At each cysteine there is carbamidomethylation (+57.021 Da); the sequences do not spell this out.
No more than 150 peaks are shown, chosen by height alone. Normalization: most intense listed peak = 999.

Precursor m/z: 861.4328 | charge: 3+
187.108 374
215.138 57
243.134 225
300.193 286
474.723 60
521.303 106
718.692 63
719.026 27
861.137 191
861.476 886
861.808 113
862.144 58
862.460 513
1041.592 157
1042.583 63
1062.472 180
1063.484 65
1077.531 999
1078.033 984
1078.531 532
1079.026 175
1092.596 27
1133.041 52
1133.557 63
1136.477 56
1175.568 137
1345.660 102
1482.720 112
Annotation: y(8) 2+ (474.723) | y(10) +GG (1062.472) | y(11) +I (1175.568) | y(13) +GI (1345.660) | y(14) +H (1482.720) | y(21) 2+ (1077.531) | b(2) +SV (187.108) | b(3) +L (300.193) | y(22)-H2O 2+ (1133.041) | y(22)-NH3 2+ (1133.557) | internal LE-CO (215.138) | internal LE (243.134) | y(10) 13C (1063.484) | y(21) 2+ 13C (1078.033) | y(21) 2+ 13C2 (1078.531) | y(21) 2+ 13C3 (1079.026)
Proposed peptide: SVLEPGFEGAIHGIIGGPPCQGFSR, 90%
Modified residues: only the fixed ones
Chemical formula: C115H176N32O34S
Mass error: +0.7 ppm
Intensity explained: 66%
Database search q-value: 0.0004
Protein: DNA (cytosine-5-)-methyltransferase (PP_3989, Q88FU3)
Position in protein: 86-110
Organism: Pseudomonas putida

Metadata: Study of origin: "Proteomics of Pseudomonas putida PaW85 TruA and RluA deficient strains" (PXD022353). The sample was prepared from Pseudomonas putida KT2440. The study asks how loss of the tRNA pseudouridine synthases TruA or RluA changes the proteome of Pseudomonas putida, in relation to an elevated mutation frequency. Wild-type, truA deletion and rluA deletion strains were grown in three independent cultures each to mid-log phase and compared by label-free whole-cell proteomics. Sample conditions: strain: PaW85 (KT2440 isogenic); material: whole cells; genotype: wild type; medium: M9 glucose + casamino acids; time: mid-log phase. Proteins were digested with trypsin. Acquisition was done on LTQ Orbitrap XL.